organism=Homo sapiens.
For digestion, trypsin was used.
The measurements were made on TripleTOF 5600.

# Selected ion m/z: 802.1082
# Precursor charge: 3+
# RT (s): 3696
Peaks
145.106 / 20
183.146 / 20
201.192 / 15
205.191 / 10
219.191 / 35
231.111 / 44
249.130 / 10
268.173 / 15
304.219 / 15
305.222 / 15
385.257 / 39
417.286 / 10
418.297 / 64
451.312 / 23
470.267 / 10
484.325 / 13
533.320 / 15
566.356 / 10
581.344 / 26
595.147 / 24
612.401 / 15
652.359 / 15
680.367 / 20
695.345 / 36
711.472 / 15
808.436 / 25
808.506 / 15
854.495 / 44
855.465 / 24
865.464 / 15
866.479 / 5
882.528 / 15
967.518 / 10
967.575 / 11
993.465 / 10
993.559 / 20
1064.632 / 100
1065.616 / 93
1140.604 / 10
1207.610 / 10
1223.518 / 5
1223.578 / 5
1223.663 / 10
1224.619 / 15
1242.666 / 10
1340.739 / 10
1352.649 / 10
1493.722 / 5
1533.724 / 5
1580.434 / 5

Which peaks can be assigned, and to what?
[(385.257, "y3 +PLR"), (484.325, "y4 +V"), (854.495, "y8"), (967.575, "y9 +L"), (1064.632, "y10 +P"), (418.297, "b1 +(itraq8)-L"), (695.345, "b3 +C(mmts)Q"), (808.436, "b4 +I"), (865.464, "b5 +G"), (1140.604, "b7 +QF"), (1224.619, "b8-17")]

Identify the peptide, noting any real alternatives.
(itraq8)-LC(mmts)QIGQFTVPLGGQQVPLR (almost certain)

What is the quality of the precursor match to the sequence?
Error -1.9 ppm vs. calculated m/z 802.1097.

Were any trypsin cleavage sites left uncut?
No missed cleavages.